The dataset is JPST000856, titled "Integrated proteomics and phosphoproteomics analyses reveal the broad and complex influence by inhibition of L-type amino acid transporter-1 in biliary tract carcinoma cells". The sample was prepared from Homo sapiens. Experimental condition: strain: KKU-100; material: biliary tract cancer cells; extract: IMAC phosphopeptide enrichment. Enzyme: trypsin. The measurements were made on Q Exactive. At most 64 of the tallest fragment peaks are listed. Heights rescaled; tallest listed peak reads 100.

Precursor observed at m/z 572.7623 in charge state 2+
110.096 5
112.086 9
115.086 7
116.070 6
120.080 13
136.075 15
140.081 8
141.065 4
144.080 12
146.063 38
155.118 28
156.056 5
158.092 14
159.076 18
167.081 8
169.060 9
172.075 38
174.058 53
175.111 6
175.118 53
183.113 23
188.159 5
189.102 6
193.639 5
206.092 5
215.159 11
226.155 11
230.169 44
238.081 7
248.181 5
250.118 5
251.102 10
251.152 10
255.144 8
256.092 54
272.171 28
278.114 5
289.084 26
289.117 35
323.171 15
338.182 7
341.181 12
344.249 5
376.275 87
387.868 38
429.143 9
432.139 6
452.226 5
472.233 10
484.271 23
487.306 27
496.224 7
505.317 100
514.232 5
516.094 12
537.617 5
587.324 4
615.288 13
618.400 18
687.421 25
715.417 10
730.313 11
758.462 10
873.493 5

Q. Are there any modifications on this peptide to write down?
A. Yes, modified as follows: acetylation on the N-terminus, phosphorylation on S4 and a TMT 6/10/11-plex tag on K7.

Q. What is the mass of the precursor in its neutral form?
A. Neutral mass = 2 × (m/z − 1.00728) = 1143.510 Da.

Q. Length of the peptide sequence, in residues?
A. Residue count: 7.

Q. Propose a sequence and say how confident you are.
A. (ac)-MDAS(ph)LEK(tmt)
Assignment confidence: very strong
Alternatives: none close

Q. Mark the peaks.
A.
ion	m/z
y2	505.317
y1	376.275
b1	174.058
cleaved tag	230.169
a1	146.063
y2-H2O	487.306
b2	289.084
y4-H3PO4	687.421
y3	618.400
y5-H3PO4	758.462
b4-H3PO4	429.143
y6-H3PO4	873.493